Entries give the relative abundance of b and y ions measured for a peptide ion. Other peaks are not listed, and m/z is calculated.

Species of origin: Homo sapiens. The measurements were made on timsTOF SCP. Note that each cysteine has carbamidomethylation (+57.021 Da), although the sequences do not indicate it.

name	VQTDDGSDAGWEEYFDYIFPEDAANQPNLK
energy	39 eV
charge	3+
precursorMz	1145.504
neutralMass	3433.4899
m/z	abundance	Ion
672.333	999	y12++
1132.454	780	b11+
471.293	773	y4+
1390.539	759	b13+
616.257	691	b6+
599.351	684	y5+
1022.986	657	y17++
260.197	602	y2+
559.236	588	b5+
1196.591	506	y11+
329.182	431	b3+
970.495	431	y9+
818.316	342	b8+
1261.497	253	b12+
784.431	205	y7+
598.799	157	y11++

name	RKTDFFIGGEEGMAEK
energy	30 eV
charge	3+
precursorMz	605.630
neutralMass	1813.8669
m/z	abundance	Ion
398.211	999	b6++
907.383	879	y9+
501.278	765	b4+
454.753	732	b7++
535.254	709	y5+
510.737	615	y10++
332.652	605	y6++
664.297	550	y6+
795.415	543	b6+
454.195	482	y9++
770.367	475	b14++
511.775	452	b9++
483.264	436	b8++
715.319	420	y13++
793.340	413	y7+
584.271	410	y11++
576.296	381	b10++
850.361	339	y8+
657.805	312	y12++
478.233	299	y4+
908.499	296	b7+
347.193	277	y3+
648.346	270	b5+
1167.535	260	y11+
386.251	231	b3+
834.888	231	b15++
1020.467	225	y10+
324.677	221	b5++
734.848	221	b13++
965.520	160	b8+

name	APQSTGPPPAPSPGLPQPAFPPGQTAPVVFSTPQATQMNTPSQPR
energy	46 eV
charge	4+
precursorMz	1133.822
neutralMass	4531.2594
m/z	abundance	Ion
584.315	999	y5+
799.406	622	y7+
895.928	615	y16++
1058.505	602	y9+
822.394	503	y15++
930.446	490	y8+
272.172	476	y2+
945.462	397	y17++
736.362	390	b8+
904.452	344	b10+
1242.611	278	b14+
1159.552	159	y10+
728.354	139	y13++
1088.537	73	b12+

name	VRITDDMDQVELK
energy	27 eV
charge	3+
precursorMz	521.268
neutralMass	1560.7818
m/z	abundance	Ion
350.685	999	b6++
537.748	936	b9++
431.721	873	y7++
585.336	850	b5+
488.308	700	y4+
731.393	566	y6+
831.403	551	b7+
616.366	519	y5+
700.362	480	b6+

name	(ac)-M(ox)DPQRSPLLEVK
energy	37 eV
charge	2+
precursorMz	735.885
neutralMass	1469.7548
m/z	abundance	Ion
402.133	999	b3+
488.308	843	y4+
305.080	715	b2+
773.325	651	b6+
375.224	641	y3+
870.377	586	b7+
246.181	477	y2+
1225.588	467	b10+
1096.546	422	b9+
1324.657	367	b11+
983.461	348	b8+
686.293	312	b5+

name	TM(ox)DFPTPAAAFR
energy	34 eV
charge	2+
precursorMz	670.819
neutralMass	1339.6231
m/z	abundance	Ion
364.117	999	b3+
830.452	770	y8+
511.186	635	b4+
632.352	526	y6+
977.520	324	y9+
249.090	321	b2+
608.238	307	b5+
733.399	203	y7+
1092.547	199	y10+
393.224	186	y3+
1239.583	155	y11+
464.262	122	y4+

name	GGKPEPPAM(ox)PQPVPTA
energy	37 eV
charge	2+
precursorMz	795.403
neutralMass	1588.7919
m/z	abundance	Ion
288.155	999	y3+
709.388	387	y7+
1106.530	277	b11+
881.419	266	b9+
469.241	252	b5+
1121.566	252	y11+
484.277	234	y5+
856.423	223	y8+
978.471	223	b10+
566.293	207	b6+
1347.661	199	y13+
1302.651	196	b13+
1024.513	153	y10+
734.383	140	b8+
243.145	107	b3+